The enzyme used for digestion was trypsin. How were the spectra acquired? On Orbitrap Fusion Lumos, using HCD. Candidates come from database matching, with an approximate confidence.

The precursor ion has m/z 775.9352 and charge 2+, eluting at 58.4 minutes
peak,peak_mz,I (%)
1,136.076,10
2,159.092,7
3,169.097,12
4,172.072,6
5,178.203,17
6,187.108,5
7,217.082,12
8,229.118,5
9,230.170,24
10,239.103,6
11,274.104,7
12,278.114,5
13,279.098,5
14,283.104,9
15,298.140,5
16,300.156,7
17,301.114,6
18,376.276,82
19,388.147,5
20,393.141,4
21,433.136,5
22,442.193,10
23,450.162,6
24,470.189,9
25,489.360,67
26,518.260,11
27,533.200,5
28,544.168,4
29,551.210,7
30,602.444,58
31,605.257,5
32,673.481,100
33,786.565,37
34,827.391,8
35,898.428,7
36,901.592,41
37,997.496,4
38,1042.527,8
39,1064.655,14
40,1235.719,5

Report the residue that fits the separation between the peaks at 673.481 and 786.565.
The observed gap, 113.084, agrees with the residue mass of leucine or isoleucine (L/I), 113.084.

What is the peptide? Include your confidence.
VSEGNYDIALIK[TMT6plex]
Confidence: 0.99
Other possibilities: none

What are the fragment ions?
mz,ion
376.276,y1
489.360,y2
602.444,y3
673.481,y4
786.565,y5
901.592,y6
1064.655,y7
1235.719,y9
187.108,b2
169.097,b2-H2O
298.140,b3-H2O
470.189,b5-NH3
172.072,internal GN
217.082,internal SE
229.118,internal DI
274.104,internal SEG
278.114,internal NY
279.098,internal YD
283.104,internal EGN-H2O
300.156,internal DIA
301.114,internal EGN
388.147,internal SEGN
393.141,internal NYD
450.162,internal GNYD
136.076,imm(Y)
230.170,intact tag

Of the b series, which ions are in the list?
b2.

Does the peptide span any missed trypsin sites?
Count: 0.

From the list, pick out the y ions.
y1, y2, y3, y4, y5, y6, y7 and y9.